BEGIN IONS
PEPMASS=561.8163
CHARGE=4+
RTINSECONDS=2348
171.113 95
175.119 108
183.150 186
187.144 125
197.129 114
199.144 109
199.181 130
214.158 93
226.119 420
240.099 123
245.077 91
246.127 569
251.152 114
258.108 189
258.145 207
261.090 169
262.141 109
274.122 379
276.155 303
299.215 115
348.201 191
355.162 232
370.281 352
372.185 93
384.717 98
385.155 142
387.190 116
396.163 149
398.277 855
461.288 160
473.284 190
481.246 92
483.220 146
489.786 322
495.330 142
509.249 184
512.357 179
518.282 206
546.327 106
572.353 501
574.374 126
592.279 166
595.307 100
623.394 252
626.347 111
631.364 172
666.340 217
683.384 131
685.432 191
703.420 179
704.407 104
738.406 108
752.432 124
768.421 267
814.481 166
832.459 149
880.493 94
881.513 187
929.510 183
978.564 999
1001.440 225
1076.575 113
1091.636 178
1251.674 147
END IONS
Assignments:
* 276.155 = y2
* 518.282 = y4
* 631.364 = y5
* 768.421 = y6
* 384.717 = y6^2
* 881.513 = y7
* 978.564 = y8
* 489.786 = y8^2
* 1091.636 = y9
* 546.327 = y9^2
* 1251.674 = y10
* 626.347 = y10^2
* 398.277 = b4
* 495.330 = b5
* 623.394 = b6
* 752.432 = b7
* 880.493 = b8
* 258.145 = y2-H2O
* 387.190 = y3-H2O
* 738.406 = y12-NH3^2
* 370.281 = a4
* 348.201 = int(PLH)
* 355.162 = int(PQE)
* 461.288 = int(LPLH)
* 483.220 = int(PQEQ)
* 574.374 = int(PLHIL)
* 703.420 = int(PLHILE)
Likeliest peptide: KIGVPQEQLC[Carbamidomethyl]LPLHILEEK 0.99
Molecular formula: C101H170N26O29S | Calculated monoisotopic mass: 2243.2348 Da | Bond coverage: 13 of 18 | Protein's organism: Homo sapiens | Order not shown by the fragments: K1-V4, L16-E17, E18-K19

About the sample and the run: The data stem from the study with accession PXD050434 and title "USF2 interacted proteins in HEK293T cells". Sample origin: Homo sapiens. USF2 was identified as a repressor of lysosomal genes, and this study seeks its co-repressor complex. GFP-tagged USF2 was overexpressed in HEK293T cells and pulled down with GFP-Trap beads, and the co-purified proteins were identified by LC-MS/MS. Sample details: strain: HEK293T; material: cells; genotype: overexpression of GFP-USF2; treatment: GFP-Trap pull-down (bait GFP-USF2); extract: GFP-Trap eluate. Proteins were proteolysed with trypsin. Acquired on Orbitrap Exploris 240 with HCD.